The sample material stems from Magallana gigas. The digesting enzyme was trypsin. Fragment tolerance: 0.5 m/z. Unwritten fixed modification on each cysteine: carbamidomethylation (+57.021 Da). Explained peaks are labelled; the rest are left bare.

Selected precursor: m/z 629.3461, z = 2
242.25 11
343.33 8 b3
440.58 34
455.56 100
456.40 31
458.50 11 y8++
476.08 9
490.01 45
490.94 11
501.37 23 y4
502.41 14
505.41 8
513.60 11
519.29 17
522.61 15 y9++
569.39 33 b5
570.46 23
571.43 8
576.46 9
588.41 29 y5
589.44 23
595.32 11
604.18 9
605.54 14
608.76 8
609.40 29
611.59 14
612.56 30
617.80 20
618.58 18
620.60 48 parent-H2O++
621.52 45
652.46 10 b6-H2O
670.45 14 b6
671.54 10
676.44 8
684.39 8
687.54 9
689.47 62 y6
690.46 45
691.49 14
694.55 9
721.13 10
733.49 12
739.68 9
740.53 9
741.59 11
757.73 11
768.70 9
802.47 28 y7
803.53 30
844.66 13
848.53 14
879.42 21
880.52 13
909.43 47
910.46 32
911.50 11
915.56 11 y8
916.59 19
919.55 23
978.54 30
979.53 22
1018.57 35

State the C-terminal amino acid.
K, that is, lysine.

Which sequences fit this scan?
  VDQLITSPAWK 0.99

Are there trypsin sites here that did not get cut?
No site was missed.

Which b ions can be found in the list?
b3, b5 and b6.